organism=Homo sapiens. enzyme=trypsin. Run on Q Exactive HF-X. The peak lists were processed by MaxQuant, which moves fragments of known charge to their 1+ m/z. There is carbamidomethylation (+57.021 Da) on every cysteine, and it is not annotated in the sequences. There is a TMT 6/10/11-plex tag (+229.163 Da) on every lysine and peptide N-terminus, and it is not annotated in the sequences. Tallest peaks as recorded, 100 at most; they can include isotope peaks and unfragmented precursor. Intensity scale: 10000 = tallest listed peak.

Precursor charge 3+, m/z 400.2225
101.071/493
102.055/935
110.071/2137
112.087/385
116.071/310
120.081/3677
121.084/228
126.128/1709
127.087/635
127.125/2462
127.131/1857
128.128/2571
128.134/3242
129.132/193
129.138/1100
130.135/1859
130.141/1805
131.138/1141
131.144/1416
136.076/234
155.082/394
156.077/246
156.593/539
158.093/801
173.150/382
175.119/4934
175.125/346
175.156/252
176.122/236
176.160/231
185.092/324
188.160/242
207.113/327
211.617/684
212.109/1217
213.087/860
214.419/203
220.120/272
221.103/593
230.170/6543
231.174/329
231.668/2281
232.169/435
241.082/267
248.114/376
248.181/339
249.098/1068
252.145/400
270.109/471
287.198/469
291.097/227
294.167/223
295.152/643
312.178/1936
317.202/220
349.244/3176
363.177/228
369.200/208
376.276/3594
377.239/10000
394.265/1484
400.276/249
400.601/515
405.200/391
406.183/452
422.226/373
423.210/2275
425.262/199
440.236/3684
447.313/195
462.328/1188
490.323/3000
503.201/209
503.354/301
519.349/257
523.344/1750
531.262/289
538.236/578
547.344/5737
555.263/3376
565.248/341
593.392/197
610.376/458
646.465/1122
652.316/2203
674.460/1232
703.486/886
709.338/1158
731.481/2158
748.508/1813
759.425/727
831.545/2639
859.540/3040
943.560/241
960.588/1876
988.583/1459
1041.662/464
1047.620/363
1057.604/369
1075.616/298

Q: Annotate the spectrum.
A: 175.119 y1+ +R, 312.178 y2+ +H, 156.593 y2++, 440.236 y3+ +Q, 555.263 y4+ +D, 652.316 y5+ +P, 709.338 y6+ +G, 377.239 b1+ +F, 490.323 b2+ +I, 547.344 b3+ +G, 759.425 b5+ +PD, 158.093 y1-NH3+, 294.167 y2-H2O+, 295.152 y2-NH3+, 422.226 y3-H2O+, 423.210 y3-NH3+, 212.109 y3-NH3++, 538.236 y4-NH3+, 349.244 a1+, 462.328 a2+, 519.349 a3+, 127.087 internal GP-CO, 155.082 internal GP, 185.092 internal PD-CO, 213.087 internal PD, 270.109 internal GPD, 101.071 imm. Q, 110.071 imm. H, 112.087 imm. R-NH3, 120.081 imm. F, 230.170 tag ion, 126.128 reporter ion, 127.125 reporter ion, 127.131 reporter ion, 128.128 reporter ion, 128.134 reporter ion, 129.132 reporter ion, 129.138 reporter ion, 130.135 reporter ion, 130.141 reporter ion, 131.138 reporter ion, 131.144 reporter ion, 121.084 imm. F isotope, 176.122 y1+ isotope, 231.174 tag ion isotope

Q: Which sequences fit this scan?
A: FIGPDQHR - confident

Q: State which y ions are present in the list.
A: y1, y2, y3, y4, y5 and y6.

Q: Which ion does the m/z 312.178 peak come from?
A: The ion at m/z 312.178 is y2+, corresponding to the last 2 residues (HR), charge 1+.